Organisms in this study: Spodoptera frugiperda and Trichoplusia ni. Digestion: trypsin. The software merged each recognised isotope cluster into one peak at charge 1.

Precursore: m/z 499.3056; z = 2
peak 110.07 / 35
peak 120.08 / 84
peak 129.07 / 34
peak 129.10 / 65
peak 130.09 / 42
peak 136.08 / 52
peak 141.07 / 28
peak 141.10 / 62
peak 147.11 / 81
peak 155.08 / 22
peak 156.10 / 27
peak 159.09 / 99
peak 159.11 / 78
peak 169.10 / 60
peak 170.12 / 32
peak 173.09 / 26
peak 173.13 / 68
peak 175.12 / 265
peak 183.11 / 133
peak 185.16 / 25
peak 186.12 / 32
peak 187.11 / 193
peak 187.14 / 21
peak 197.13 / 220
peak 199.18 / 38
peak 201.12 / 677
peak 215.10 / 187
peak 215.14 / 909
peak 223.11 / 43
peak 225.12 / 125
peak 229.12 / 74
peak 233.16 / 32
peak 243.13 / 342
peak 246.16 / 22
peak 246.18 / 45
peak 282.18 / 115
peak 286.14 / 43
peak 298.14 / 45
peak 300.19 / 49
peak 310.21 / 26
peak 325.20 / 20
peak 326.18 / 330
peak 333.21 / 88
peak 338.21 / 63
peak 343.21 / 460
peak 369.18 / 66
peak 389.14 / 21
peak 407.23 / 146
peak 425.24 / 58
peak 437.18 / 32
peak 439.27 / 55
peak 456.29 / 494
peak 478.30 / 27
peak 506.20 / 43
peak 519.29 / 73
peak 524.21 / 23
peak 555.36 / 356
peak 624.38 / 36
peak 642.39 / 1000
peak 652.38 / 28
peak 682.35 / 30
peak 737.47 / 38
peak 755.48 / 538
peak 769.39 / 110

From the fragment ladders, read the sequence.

The precursor has m/z 499.3056 and charge 2+, which gives a neutral mass of 996.597 Da.

The y-ion series, read from the C-terminus, with a start of 19.018 (water plus a proton):
y1 175.12: +156.10 = R
y2 246.16: +71.04 = A
y3 343.21: +97.05 = P
y4 456.29: +113.08 = L/I
y5 555.36: +99.07 = V
y6 642.39: +87.03 = S
y7 755.48: +113.09 = L/I
Last y ion to MH+: 242.12 = tentatively E + L/I, or K + N, order unknown

So far the sequence reads [242.12]LSVLPAR, with masses in place of the unread parts. Read L as L or I.

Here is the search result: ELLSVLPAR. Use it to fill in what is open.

242.12 Da is EL, whose residues add up to 242.127.
Peptide mass: 996.597 Da (calculated).

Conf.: 99%
Fragment matches: int(PA-CO) = 141.10 | int(SV-CO) = 159.11 | int(PA) = 169.10 | int(LS-CO) = 173.13 | y1 = 175.12 | int(LS-H2O) = 183.11 | int(SV) = 187.11 | int(LS) = 201.12 | a2 = 215.14 | b2-H2O = 225.12 | b2 = 243.13 | y2 = 246.16 | int(LPA) = 282.18 | int(LSV) = 300.19 | int(VLP) = 310.21 | y3-H2O = 325.20 | y3-NH3 = 326.18 | b3-H2O = 338.21 | y3 = 343.21 | b4-H2O = 425.24 | y4-NH3 = 439.27 | y4 = 456.29 | y5 = 555.36 | y6-H2O = 624.38 | y6 = 642.39 | y7-H2O = 737.47 | y7 = 755.48